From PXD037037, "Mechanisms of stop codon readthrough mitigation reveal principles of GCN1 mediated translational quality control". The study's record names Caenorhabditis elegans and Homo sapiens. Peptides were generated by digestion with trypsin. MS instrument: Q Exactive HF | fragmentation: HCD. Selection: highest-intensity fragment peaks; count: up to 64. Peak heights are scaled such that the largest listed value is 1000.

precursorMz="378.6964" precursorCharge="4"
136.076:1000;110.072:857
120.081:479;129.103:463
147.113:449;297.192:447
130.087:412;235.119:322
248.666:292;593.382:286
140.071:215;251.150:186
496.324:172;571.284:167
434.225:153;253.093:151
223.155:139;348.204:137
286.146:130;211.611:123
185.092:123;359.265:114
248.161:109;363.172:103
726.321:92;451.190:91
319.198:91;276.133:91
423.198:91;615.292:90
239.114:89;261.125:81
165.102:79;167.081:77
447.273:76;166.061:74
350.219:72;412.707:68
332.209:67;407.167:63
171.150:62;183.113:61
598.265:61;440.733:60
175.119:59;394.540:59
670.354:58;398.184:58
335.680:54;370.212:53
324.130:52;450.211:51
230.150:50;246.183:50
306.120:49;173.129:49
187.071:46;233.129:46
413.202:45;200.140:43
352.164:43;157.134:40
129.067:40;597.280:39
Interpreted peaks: 147.113 is y1 +K, 248.161 is y2 +T, 319.198 is y3 +A, 434.225 is y4 +D, 571.284 is y5 +H, 286.146 is y5^2, 670.354 is y6 +V, 335.680 is y6^2, 394.540 is y10^3, 615.292 is b5, 129.103 is y1-H2O, 130.087 is y1-NH3, 230.150 is y2-H2O, 440.733 is y8-NH3^2, 450.211 is b4-H2O, 451.190 is b4-NH3, 598.265 is b5-NH3, 726.321 is b6-NH3, 363.172 is b6-H2O^2, 412.707 is b7-H2O^2, 413.202 is b7-NH3^2, 324.130 is int(HDA), 352.164 is int(VHD), 423.198 is int(VHDA), 110.072 is Imm-H, 120.081 is Imm-F
Proposed peptides:
1. QTTHFQVVHDATK - 0.99
Share of listed intensity explained: 46% | Bonds covered: 8 of 12 | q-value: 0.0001 | Organism: Caenorhabditis elegans | Observed mass: 1510.756 Da